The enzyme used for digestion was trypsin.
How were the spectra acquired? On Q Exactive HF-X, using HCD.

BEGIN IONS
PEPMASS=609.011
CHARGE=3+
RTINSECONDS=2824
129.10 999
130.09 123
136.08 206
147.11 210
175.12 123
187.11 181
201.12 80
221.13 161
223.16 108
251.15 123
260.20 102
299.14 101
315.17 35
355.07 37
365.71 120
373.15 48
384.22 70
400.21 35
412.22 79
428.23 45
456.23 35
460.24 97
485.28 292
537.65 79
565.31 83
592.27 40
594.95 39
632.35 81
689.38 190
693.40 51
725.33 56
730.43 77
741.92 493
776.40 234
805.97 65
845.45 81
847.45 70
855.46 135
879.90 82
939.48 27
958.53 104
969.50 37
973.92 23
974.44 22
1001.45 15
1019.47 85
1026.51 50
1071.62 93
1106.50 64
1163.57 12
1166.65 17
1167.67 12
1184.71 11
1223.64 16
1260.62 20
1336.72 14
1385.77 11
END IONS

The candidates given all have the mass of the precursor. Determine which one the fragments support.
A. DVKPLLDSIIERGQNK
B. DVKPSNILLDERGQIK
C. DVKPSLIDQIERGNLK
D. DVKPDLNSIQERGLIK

Result: B, DVKPSNILLDERGQIK. b and y ions matched in the spectrum: 5 for A, 12 for B, 6 for C and 6 for D.

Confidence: very high, 99%
Peak labels: {"129.10": "y1-H2O+", "130.09": "y1-NH3+", "147.11": "y1+", "187.11": "a2+", "260.20": "y2+", "299.14": "int. PSN", "315.17": "int. SNI", "365.71": "y6++", "412.22": "int. PSNI", "537.65": "y14+++", "693.40": "y12++", "730.43": "y6+", "741.92": "y13++", "805.97": "y14++", "845.45": "y7+", "958.53": "y8+", "1071.62": "y9+", "1167.67": "y10-NH3+", "1184.71": "y10+", "1385.77": "y12+"}